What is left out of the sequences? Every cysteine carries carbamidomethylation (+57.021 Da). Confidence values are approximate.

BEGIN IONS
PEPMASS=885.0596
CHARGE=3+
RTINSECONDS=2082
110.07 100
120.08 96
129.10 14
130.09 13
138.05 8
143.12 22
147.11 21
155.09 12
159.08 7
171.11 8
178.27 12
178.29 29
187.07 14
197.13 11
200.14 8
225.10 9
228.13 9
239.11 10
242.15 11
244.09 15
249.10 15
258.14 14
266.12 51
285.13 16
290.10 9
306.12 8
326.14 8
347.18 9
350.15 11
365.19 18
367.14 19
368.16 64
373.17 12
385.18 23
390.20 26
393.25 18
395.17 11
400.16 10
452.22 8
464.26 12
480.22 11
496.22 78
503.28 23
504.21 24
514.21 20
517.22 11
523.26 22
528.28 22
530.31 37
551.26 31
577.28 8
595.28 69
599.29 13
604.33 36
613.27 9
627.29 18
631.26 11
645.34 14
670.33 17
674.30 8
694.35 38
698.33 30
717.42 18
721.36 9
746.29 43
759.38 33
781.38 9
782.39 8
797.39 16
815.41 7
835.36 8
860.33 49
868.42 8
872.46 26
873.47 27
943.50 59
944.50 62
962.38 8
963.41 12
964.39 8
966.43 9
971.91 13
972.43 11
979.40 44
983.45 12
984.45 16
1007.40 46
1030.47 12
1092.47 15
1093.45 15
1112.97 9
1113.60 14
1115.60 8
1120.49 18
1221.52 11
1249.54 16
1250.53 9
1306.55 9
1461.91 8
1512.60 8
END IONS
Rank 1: RDNMNDNFLEGEEENELTLNEK [99%]
PTMs: none
Molecular formula: C108H169N31O45S
Theoretical neutral mass: 2652.1610 Da
Error: -1.5 ppm
Matched intensity: 26%
Backbone bonds with an ion: 13 of 21
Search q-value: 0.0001
Source protein: Secretogranin-1 (CHGB, P05060)
Residues: 539-560
Taxon: Homo sapiens
Peak annotations: immonium F 120.08; y1-H2O 129.10; y1-NH3 130.09; y1 147.11; y2-H2O 258.14; y3-NH3 373.17; y3 390.20; y4 503.28; b8²⁺ 504.21; b4 517.22; y5 604.33; b5 631.26; y6 717.42; b6 746.29; b7 860.33; a8 979.40; b8 1007.40; b9 1120.49; b10 1249.54; b11 1306.55

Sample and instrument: Origin (species): Homo sapiens. The study asks how leader and follower cell subpopulations, isolated from a collectively invading cancer cell population by image-guided selection (SaGA), communicate during cooperative invasion. Conditioned media from the two subpopulations were compared by label-free proteomics to define differences in their secreted proteins. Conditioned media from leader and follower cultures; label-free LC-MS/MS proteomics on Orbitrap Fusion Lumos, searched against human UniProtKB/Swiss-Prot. Sample conditions: material: conditioned medium; strain: leader subpopulation. The peptides come from proteins digested with trypsin. Acquired on Thermo Orbitrap Fusion Lumos Tribrid with HCD.